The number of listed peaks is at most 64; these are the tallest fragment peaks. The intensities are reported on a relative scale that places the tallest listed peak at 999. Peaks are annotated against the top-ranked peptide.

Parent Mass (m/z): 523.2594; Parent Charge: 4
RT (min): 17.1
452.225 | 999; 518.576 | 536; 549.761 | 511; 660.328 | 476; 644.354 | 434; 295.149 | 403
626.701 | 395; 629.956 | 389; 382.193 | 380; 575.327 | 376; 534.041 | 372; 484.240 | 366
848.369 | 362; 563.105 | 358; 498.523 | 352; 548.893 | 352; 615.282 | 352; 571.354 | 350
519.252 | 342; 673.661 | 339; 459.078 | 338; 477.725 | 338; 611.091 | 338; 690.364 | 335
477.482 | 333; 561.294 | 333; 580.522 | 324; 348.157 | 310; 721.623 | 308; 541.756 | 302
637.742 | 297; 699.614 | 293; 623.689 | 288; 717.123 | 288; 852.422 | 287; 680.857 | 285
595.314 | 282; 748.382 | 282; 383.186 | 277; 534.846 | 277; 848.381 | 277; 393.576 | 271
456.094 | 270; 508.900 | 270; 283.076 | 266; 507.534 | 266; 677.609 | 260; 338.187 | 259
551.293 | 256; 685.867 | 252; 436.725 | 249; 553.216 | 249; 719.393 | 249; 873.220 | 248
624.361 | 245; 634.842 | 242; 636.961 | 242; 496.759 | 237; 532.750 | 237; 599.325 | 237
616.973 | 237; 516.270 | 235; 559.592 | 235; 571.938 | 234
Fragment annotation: 338.187 -> y2, 452.225 -> y3, 295.149 -> y4^2+, 660.328 -> y5, 848.381 -> y7, 549.761 -> y9^2+, 615.282 -> y10^2+, 673.661 -> y17^3+, 516.270 -> b5
Top candidate: ALGHHTPFMHLGMAHNYR
Confidence: confident
Alternative assignments: none
Mods: none
Chemical formula: C93H136N30O22S2
Calculated mass: 2088.9887 Da
Error: +9.5 ppm
Bond coverage: 9 of 17
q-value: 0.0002

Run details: Taxon: Mus musculus. The workflow contained no protease digestion step. Note that the instrument was timsTOF HT.